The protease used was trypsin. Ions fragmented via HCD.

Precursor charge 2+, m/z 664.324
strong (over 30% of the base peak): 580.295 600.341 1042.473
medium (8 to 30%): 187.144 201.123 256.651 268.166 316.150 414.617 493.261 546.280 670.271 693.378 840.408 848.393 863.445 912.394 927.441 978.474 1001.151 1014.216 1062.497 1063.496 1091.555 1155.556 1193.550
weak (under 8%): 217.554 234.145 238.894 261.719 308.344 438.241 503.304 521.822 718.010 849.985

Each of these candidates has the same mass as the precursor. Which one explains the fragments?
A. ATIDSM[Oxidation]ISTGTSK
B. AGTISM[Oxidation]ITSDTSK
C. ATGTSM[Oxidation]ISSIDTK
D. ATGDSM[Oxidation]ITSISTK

Result: A, ATIDSM[Oxidation]ISTGTSK. b and y ions that find a matching peak: 8 for A, 1 for B, 1 for C and 1 for D.

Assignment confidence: 0.99
Matched peaks:
234.145 → y2
493.261 → y5
580.295 → y6
693.378 → y7
840.408 → y8
927.441 → y9
1042.473 → y10
1155.556 → y11
863.445 → y9-CH4SO
978.474 → y10-CH4SO
1091.555 → y11-CH4SO
268.166 → b3-H2O
316.150 → IDS internal